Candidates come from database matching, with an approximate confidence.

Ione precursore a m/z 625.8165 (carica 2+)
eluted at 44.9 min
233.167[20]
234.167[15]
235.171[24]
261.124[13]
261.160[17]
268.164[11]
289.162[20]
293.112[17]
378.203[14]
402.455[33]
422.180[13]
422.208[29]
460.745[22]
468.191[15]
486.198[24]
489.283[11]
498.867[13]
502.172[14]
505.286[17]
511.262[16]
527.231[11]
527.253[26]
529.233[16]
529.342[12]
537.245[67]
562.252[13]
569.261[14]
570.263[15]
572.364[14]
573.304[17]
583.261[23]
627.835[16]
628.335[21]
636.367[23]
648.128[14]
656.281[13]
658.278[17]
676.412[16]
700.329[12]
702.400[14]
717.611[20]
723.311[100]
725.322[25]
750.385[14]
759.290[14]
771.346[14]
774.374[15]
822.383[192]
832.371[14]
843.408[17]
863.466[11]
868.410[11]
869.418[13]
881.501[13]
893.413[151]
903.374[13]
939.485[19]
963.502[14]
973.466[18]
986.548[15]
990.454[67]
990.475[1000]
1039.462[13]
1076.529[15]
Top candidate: FLPAVWDSMGK (confident, 99%)
Chemical formula: C59H87N13O15S
Monoisotopic mass: 1249.6165 Da
Precursor error: +1.5 ppm
Share of listed intensity explained: 60%
Source protein: D-xylose 1-dehydrogenase (CCNA_03279, A0A0H3CBY5)
Position in protein: 252-262
Observed mass: 1249.618 Da
Fragment ions:
* 990.475 = y9
* 822.383 = y7
* 893.413 = y8
* 723.311 = y6
* 422.208 = y4
* 233.167 = a2
* 261.160 = b2
* 268.164 = PAV internal

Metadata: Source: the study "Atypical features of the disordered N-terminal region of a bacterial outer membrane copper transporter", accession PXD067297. Organism: Caulobacter vibrioides NA1000. The proteins had been digested by trypsin. Run on timsTOF Pro.